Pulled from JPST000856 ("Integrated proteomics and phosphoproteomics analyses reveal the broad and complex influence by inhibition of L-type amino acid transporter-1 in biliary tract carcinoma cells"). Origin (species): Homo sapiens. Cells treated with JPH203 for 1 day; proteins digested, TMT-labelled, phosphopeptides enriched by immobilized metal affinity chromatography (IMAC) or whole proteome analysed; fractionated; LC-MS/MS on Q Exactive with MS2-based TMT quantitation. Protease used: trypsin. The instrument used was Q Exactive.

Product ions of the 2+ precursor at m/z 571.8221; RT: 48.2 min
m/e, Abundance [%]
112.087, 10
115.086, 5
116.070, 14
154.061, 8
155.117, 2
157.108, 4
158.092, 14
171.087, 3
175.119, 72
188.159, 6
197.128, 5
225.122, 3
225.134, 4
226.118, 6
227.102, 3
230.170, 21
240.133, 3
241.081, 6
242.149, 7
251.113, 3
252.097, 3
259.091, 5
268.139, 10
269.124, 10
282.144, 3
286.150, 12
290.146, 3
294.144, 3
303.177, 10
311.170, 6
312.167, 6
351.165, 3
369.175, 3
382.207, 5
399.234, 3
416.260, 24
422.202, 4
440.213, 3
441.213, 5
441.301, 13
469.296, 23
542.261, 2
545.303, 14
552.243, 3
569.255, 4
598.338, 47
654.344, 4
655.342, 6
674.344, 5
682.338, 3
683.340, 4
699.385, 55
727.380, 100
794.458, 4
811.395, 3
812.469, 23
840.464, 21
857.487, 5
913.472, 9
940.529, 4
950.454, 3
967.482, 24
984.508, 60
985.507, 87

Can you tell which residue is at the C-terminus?
The residue is arginine (R).

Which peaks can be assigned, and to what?
175.12 y1 +R | 303.18 y2 +Q | 416.26 y3 +L | 545.30 y4 +E | 674.34 y5 +E | 727.38 b6 | 840.46 b7 +L | 157.11 y1-H2O | 158.09 y1-NH3 | 286.15 y2-NH3 | 399.23 y3-NH3 | 241.08 internal-EE-H2O | 242.15 internal-LQ | 259.09 internal-EE | 112.09 imm(R-NH3)

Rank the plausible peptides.
QARLEELQR - fairly high, 90%

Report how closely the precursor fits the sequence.
That is an error of +8.1 ppm, since the calculated m/z is 571.8175.